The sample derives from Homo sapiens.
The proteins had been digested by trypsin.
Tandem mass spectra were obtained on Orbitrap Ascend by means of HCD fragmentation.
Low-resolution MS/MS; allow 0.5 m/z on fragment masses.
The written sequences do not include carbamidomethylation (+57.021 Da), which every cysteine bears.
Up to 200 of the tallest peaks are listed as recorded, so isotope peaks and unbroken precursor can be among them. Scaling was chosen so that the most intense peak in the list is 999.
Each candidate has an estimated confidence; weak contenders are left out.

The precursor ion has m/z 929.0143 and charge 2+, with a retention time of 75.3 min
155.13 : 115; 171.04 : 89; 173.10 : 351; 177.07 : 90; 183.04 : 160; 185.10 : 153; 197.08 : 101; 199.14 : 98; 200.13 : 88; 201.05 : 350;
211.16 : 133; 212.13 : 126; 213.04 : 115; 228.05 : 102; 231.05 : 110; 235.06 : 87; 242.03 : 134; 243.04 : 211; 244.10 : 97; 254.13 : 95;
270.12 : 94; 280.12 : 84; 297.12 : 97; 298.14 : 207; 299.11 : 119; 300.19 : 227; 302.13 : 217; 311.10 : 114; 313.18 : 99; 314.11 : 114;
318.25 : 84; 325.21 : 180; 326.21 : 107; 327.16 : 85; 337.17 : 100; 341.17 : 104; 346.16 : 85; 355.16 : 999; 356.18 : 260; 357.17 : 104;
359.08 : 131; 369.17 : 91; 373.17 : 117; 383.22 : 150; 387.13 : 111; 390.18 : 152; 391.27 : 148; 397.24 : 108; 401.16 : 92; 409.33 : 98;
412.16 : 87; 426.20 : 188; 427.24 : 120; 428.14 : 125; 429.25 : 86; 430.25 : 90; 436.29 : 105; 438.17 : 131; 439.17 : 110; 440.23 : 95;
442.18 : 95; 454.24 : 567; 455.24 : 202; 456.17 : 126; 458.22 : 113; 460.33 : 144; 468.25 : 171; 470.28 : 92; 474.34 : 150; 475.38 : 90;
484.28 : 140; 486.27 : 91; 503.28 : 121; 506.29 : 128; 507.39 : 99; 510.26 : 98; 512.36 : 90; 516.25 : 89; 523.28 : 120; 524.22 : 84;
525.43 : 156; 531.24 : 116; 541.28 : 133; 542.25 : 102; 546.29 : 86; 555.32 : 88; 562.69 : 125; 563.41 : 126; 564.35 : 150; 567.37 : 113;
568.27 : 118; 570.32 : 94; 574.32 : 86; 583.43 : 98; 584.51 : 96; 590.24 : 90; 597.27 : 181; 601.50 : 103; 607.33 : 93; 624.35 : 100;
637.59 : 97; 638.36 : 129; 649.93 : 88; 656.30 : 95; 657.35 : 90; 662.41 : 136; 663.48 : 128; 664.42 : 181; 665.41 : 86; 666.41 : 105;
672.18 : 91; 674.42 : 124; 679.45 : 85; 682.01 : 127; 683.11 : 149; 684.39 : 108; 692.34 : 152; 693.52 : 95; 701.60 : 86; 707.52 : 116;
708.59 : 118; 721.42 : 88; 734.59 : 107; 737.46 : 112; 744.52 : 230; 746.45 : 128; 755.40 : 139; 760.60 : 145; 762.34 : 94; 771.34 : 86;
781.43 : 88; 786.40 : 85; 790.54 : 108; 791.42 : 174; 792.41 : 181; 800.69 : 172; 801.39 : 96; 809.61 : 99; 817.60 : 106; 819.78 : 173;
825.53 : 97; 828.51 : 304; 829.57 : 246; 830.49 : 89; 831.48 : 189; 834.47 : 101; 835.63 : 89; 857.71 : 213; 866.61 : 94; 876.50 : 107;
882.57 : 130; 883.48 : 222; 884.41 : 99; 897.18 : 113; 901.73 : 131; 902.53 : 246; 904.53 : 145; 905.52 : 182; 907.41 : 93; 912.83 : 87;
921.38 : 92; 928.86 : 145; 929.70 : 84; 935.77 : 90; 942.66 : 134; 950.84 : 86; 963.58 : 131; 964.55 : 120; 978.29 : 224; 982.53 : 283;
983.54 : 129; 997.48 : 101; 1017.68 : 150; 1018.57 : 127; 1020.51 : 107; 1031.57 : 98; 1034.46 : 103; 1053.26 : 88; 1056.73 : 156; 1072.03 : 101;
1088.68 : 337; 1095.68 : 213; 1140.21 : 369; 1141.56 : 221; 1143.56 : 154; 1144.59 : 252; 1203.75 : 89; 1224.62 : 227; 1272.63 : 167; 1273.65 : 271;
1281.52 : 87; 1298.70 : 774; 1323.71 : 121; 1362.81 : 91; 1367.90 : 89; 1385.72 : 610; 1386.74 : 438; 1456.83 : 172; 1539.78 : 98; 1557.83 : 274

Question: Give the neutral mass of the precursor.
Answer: The value is 1856.014 Da, the product of (m/z − 1.00728) and 2.

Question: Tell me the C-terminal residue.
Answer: Lysine, symbol K.

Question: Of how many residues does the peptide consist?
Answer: Length: 17 residues.

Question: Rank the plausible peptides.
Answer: SLVTASPLWASFLESLK[+8.0142]
Conf.: very high, 99%
Close rivals: none found

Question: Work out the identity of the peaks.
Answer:
mz,ion
155.13,y1
355.16,y3
484.28,y4
597.27,y5
744.52,y6
831.48,y7
902.53,y8
1088.68,y9
1298.70,y11
1385.72,y12
1456.83,y13
1557.83,y14
201.05,b2
300.19,b3
401.16,b4
656.30,b7
383.22,b4-H2O
454.24,b5-H2O
541.28,b6-H2O
638.36,b7-H2O
173.10,a2
356.18,y3 isotope
455.24,b5-H2O isotope
1386.74,y12 isotope